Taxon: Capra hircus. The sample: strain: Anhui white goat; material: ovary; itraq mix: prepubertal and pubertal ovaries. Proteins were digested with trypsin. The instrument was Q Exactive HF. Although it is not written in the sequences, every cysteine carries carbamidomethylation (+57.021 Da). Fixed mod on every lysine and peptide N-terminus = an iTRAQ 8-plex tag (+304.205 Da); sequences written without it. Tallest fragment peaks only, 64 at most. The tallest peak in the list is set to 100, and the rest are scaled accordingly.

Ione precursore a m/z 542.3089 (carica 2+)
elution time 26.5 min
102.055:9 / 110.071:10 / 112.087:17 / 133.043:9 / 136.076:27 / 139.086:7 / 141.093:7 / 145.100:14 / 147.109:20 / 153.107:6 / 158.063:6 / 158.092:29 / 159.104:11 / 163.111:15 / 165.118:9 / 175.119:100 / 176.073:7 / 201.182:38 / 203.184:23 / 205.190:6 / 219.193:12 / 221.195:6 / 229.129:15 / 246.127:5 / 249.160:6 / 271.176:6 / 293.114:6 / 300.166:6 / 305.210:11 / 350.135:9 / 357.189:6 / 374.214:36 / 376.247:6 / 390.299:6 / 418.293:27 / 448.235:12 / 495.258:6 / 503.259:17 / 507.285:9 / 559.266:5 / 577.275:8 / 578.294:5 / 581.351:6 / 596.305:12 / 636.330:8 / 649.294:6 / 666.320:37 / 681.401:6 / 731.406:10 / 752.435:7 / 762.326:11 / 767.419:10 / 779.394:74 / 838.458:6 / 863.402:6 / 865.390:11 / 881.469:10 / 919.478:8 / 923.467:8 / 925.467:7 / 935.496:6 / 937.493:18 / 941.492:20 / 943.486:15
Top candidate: IYEGAAR (confidence 0.99)
Modifications: only the fixed ones; Elemental formula: C41[13C]7H78N13[15N]O14; Theoretical neutral mass: 1082.6027 Da; Precursor error: +0.5 ppm; Bonds covered: 6 of 6; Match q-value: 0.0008; Protein: COMM domain containing 2 (COMMD2, A0A452EGD0); Organism: Capra hircus; Measured neutral mass: 1082.603 Da
Peaks accounted for: 175.119 [y1 +R], 374.214 [y4 +GAA], 503.259 [y5 +E], 666.320 [y6 +Y], 418.293 [b1 +I], 581.351 [b2 +Y], 767.419 [b4 +EG], 838.458 [b5 +A], 158.092 [y1-NH3], 229.129 [y2-NH3], 300.166 [y3-NH3], 357.189 [y4-NH3], 649.294 [y6-NH3], 390.299 [a1], 350.135 [internal-YEG], 102.055 [immonium E], 112.087 [immonium R-NH3], 136.076 [immonium Y], 305.210 [tag ion]